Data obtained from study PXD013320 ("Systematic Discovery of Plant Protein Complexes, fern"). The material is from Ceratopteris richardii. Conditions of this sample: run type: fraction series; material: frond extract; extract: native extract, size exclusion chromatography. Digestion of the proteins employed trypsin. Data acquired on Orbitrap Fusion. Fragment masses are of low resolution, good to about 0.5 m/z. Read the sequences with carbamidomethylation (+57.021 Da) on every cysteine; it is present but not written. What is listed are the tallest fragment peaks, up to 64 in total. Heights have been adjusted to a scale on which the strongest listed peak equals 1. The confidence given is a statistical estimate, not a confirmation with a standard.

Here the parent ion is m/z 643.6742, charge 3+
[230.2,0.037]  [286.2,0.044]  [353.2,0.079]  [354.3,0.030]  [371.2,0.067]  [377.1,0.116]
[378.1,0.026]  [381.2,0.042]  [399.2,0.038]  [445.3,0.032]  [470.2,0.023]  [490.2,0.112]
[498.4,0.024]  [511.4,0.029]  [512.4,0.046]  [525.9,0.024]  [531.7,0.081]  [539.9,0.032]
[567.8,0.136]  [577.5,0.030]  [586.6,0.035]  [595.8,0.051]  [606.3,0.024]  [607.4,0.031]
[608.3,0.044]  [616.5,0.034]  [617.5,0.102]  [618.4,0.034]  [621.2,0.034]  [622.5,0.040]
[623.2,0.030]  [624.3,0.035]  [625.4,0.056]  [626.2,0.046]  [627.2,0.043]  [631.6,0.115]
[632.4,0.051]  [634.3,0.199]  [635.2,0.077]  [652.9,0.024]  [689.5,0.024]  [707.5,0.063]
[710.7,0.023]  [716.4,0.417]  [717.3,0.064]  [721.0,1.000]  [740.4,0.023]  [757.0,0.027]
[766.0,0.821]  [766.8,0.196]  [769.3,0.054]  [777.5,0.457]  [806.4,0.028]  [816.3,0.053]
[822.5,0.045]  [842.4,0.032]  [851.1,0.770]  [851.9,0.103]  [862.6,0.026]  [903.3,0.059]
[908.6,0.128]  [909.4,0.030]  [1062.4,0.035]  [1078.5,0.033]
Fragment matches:
286.2,b3+
399.2,b4+
498.4,b5+
511.4,y5+
531.7,b10++
539.9,y10++
567.8,y16+++
595.8,b11++
608.3,y11++
716.4,y13++
766.0,y14++
822.5,y15++
851.1,y16++
908.6,y17++
1078.5,y10+
Candidate sequences: {"LDGLVESHPIEVEVGHAK": 0.99}
Formula: C85H137N23O28; Bond coverage: 10 of 17; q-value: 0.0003